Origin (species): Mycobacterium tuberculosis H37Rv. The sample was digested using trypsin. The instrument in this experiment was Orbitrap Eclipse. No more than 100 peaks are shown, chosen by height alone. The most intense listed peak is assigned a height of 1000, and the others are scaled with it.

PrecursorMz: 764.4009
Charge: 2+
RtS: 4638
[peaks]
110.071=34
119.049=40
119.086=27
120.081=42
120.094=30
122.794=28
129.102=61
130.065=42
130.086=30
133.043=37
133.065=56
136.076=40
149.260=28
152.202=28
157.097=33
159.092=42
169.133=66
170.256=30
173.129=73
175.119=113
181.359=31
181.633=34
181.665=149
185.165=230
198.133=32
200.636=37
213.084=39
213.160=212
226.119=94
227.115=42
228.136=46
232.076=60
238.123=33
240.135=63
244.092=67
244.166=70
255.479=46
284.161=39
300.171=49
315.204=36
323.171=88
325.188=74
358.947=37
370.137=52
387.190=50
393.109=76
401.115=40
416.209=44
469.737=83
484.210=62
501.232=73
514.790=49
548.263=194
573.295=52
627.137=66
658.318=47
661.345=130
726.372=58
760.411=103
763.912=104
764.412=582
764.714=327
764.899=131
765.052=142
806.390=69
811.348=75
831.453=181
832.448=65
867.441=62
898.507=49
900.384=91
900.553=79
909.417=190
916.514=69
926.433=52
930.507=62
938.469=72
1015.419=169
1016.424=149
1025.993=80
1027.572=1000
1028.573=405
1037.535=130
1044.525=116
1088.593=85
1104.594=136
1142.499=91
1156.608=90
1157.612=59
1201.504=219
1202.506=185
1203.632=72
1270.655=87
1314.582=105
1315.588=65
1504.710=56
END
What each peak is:
- 175.119: y(1)
- 548.263: y(5)
- 661.345: y(6)
- 760.411: y(7)
- 831.453: y(8)
- 930.507: y(9)
- 1027.572: y(10)
- 1156.608: y(11)
- 1270.655: y(12)
- 501.232: b(5)
- 867.441: b(9)
- 240.135: b(3)-H2O
- 484.210: b(5)-NH3
- 133.043: immonium C(cam)
- 832.448: y(8) 13C
- 1028.573: y(10) 13C
- 1157.612: y(11) 13C
Rank 1: GSINEPVAVIGVGC(cam)R, confident
Modified residues: carbamidomethylation on C14 | Elemental formula: C64H110N20O21S | Intensity explained: 30% | Backbone bonds with an ion: 9 of 14 | Source protein: Probable membrane bound polyketide synthase Pks6 (pks6, O86335) | Protein positions: 103-117 | Observed mass: 1526.787 Da | Stretches of unproven order: G1-I3, G11-C14
Probably co-isolated: LQAERPGDAVLSEEAHDDLAR/3 at m/z 764.71, with y(8) 926.433, b(9) 938.469, b(10) 1037.535, y(10) 1142.499